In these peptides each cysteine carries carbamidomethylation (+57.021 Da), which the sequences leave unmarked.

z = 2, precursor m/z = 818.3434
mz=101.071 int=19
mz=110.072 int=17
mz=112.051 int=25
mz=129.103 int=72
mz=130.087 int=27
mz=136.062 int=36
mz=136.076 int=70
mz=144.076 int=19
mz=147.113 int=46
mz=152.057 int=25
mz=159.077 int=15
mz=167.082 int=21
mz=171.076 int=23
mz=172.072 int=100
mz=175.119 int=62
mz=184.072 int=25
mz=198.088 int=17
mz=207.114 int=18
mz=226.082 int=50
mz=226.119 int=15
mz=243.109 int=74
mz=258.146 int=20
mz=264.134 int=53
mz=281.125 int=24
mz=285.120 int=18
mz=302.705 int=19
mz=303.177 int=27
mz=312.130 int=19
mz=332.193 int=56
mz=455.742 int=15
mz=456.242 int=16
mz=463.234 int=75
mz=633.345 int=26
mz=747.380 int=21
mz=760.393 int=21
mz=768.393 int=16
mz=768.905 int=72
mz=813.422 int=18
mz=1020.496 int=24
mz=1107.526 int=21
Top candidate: NGASTSGS[+79.9663]FNGIMGQK
ID confidence: more likely than not, 70%
Close rivals: NGASTS[+79.9663]GSFNGIMGQK - less likely, 20%
What each peak is, assuming the first: 101.071 [immonium Q] | 129.103 [y1-H2O] | 130.087 [y1-NH3] | 144.076 [a2] | 147.113 [y1] | 159.077 [internal-AS] | 172.072 [b2] | 226.082 [b3-NH3] | 243.109 [b3] | 258.146 [y2-NH3] | 312.130 [b4-H2O] | 332.193 [y3] | 463.234 [y4] | 633.345 [y6] | 747.380 [y7] | 1020.496 [y10-H3PO4] | 1107.526 [y11-H3PO4]

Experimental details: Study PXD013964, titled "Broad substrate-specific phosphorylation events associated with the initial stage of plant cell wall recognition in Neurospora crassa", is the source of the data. Taxon: Neurospora crassa. The sample: strain: FGSC 2489; genotype: wild type; medium: Vogel's salts, pre-grown on 2% sucrose; treatment: glucomannodextrins; dose: 2 mM; time: 2 minute; extract: IMAC phosphopeptide enrichment. Tandem mass spectra were obtained on Q Exactive.